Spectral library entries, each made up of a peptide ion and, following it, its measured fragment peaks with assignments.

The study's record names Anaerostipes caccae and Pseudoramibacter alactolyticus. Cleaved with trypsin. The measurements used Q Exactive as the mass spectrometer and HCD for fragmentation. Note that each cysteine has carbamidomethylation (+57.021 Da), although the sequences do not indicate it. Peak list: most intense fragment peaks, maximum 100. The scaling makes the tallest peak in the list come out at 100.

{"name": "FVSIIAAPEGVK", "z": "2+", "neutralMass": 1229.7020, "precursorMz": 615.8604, "peak_mz": [86.092,86.097,86.166,87.056,88.040,101.072,102.055,103.055,104.053,107.025,110.072,112.088,120.081,129.102,130.087,136.076,143.118,147.113,155.118,157.134,159.076,169.134,173.128,175.119,182.015,185.129,197.130,199.181,200.140,201.124,209.103,217.083,219.149,225.098,227.103,228.135,233.165,247.145,249.160,256.166,264.783,278.125,282.182,284.124,288.204,296.134,303.203,314.207,316.166,317.706,318.124,334.176,350.766,355.199,367.173,383.193,385.243,401.252,406.185,429.252,495.212,502.294,504.224,520.236,528.430,529.300,550.289,569.248,600.334,632.550,663.777,671.373,672.368,717.873,718.372,765.235,778.421,783.340,784.456,855.436,869.409,870.371,897.525,984.571,1020.488,1196.411], "int": [6,100,2,3,3,4,6,3,7,2,36,4,70,29,5,20,3,9,3,31,3,5,17,9,3,13,4,4,4,13,3,5,54,7,7,5,8,25,3,3,3,5,4,4,20,5,5,6,21,5,3,12,3,5,6,3,3,4,6,4,3,3,3,4,3,39,3,6,17,4,7,32,5,3,6,3,5,6,33,5,6,11,7,33,4,4], "annotation": ["","immonium L/I","","","","","immonium E","","","","","","immonium F","y(1)-H2O","y(1)-NH3","","","y(1)","","int(IA-CO)","","","int(SI-CO)","","","int(IA)","","","","int(SI)","","","a(2)","","int(PE)","","","b(2)","","int(IAA)","","","","int(PEG)","","","y(3)","int(SII)","b(3)-H2O","","","b(3)","","","","int(PEGV)","int(SIIA)","","","b(4)-H2O","","","","","","y(5)","","","y(6)","","","y(7)","","","","","","","y(8)","","","","","y(10)","",""]}
Certainty: almost certain